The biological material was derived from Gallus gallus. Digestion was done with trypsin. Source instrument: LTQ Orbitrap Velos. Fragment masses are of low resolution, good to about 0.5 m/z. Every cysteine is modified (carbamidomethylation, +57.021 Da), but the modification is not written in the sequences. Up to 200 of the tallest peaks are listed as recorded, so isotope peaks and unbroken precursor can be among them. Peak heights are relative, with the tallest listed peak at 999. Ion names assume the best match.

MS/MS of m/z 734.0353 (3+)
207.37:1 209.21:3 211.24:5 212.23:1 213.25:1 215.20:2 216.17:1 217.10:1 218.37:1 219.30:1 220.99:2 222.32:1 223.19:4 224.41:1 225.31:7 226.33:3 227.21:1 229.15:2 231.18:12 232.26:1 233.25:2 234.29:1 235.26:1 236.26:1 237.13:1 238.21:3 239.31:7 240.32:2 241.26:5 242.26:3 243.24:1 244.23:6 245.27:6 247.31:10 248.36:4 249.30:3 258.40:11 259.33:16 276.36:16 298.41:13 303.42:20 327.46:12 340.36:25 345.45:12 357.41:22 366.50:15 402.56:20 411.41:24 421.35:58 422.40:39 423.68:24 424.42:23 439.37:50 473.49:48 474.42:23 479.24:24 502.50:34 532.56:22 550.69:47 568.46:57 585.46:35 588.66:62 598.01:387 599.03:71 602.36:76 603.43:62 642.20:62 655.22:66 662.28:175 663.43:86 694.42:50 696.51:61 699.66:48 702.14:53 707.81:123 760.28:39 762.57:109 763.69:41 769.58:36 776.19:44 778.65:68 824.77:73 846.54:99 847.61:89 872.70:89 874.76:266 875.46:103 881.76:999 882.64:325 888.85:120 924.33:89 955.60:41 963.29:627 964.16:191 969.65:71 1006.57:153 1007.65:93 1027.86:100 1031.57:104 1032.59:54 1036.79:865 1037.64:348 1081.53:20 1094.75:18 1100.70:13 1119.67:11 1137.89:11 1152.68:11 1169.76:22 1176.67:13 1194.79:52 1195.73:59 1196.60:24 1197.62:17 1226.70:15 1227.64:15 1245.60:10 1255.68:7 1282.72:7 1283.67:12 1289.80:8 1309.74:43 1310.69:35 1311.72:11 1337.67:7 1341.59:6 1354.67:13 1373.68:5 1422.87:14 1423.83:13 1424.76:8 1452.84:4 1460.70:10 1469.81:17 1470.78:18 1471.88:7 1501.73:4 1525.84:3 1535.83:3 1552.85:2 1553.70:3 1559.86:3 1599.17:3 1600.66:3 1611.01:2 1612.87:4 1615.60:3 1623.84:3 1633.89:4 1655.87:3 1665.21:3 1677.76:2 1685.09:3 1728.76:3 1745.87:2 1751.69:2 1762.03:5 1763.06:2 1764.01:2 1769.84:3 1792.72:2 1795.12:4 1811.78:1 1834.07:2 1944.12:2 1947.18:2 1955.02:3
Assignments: 303.42 y2 | 411.41 a3 | 421.35 b3-H2O | 423.68 y7²⁺ | 439.37 b3 | 473.49 y4 | 598.01 y10²⁺ | 602.36 y5 | 655.22 y11²⁺ | 778.65 b6 | 846.54 y7 | 872.70 y15-H2O²⁺ | 881.76 y15²⁺ | 963.29 y16²⁺ | 1006.57 b8 | 1007.65 b8 M+1 | 1027.86 b17²⁺ or y17-H2O²⁺ | 1031.57 y9 | 1032.59 y9 M+1 | 1036.79 y17²⁺ | 1169.76 b9 | 1194.79 y10 | 1309.74 y11 | 1310.69 y11 M+1
Match: KFYPLEIDYGQDEEAVRK
Assignment confidence: 99%
Modifications: none | Formula: C100H150N24O32 | Calculated mass: 2199.0848 Da | Mass error: -0.3 ppm | Share of listed intensity explained: 52% | Cleavages seen: 11 of 17 | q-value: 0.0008 | Observed mass: 2199.084 Da